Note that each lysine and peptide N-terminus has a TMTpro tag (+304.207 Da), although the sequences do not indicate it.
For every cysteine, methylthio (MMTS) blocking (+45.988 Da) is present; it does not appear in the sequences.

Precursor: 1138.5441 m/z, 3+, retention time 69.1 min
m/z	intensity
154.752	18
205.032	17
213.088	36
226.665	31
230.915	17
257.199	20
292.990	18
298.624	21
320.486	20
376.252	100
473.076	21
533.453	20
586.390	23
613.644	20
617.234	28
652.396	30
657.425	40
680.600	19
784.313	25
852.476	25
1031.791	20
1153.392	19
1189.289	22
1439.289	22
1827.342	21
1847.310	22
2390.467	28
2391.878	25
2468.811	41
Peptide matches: {"APLATGEDDDDEVPDLVENFDEASKN": "about even"}
Peak labels:
154.752	18	?
205.032	17	?
213.088	36	?
226.665	31	?
230.915	17	?
257.199	20	?
292.990	18	?
298.624	21	?
320.486	20	?
376.252	100	b1
473.076	21	?
533.453	20	?
586.390	23	b3
613.644	20	?
617.234	28	?
652.396	30	y3
657.425	40	b4
680.600	19	?
784.313	25	?
852.476	25	y5
1031.791	20	?
1153.392	19	?
1189.289	22	?
1439.289	22	?
1827.342	21	?
1847.310	22	?
2390.467	28	?
2391.878	25	?
2468.811	41	?

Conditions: Derived from Homo sapiens. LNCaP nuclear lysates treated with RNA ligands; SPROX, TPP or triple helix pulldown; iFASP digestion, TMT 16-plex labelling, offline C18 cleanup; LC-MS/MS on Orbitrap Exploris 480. The sample: strain: LNCaP; material: nuclear lysate. The digesting enzyme was trypsin. These are HCD spectra acquired on Orbitrap Exploris 480.